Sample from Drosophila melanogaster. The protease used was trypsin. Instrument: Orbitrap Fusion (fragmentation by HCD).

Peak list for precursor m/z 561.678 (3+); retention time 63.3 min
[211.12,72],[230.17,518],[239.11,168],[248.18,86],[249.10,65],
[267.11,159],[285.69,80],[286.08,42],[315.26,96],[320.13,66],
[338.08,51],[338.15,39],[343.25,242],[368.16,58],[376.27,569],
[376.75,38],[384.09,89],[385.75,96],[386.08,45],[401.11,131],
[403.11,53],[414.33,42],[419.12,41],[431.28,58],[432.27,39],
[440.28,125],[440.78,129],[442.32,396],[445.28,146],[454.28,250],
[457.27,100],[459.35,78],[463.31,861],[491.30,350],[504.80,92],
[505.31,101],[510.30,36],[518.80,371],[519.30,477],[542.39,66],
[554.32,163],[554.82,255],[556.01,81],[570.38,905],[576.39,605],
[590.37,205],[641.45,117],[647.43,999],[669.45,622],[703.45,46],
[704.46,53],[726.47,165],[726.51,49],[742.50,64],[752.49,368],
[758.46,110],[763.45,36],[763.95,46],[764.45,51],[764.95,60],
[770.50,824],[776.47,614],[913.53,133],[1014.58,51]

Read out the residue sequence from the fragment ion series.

Precursor m/z 561.678, charge 3+, neutral mass 1682.012 Da.

From a start of water plus a proton (19.018), the y ions read from the C-terminal end:
y1 376.27: +357.25 = K(+229.16)
y2 463.31: +87.04 = S
y3 576.39: +113.08 = L/I
y4 647.43: +71.04 = A
y5 776.47: +129.04 = E
y6 913.53: +137.06 = H
y7 1014.58: +101.05 = T
Intact peptide (MH+) less the final y ion: 668.44 = an unassigned stretch

Stepping through the b ions from the N-terminus, beginning from a proton (1.007):
b1 343.25: +342.24 = L/I with the terminal +229.16
b2 442.32: +99.07 = V
b3 570.38: +128.06 = Q
b4 669.45: +99.07 = V
b5 770.50: +101.05 = T

The peptide in the match is (+229.16)-LVQVTHEALSK(+229.16), at 1682.013 Da by calculation. The ladders do not distinguish L from I.

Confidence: near certain
Peak identities: int TH-CO (211.12) | cleaved tag (230.17) | int TH (239.11) | int HE-H2O (249.10) | int HE (267.11) | a1 (315.26) | int HEA-H2O (320.13) | int HEA (338.15) | b1 (343.25) | int THE (368.16) | y1 (376.27) | a2 (414.33) | b2 (442.32) | b6-H2O++ (445.28) | b6++ (454.28) | y6++ (457.27) | y2 (463.31) | b7++ (518.80) | b7++ iso1 (519.30) | a3 (542.39) | b8++ (554.32) | b3 (570.38) | y3 (576.39) | a4 (641.45) | y4 (647.43) | b4 (669.45) | a5 (742.50) | b5-H2O (752.49) | y5-H2O (758.46) | b5 (770.50) | y5 (776.47) | y6 (913.53) | y7 (1014.58)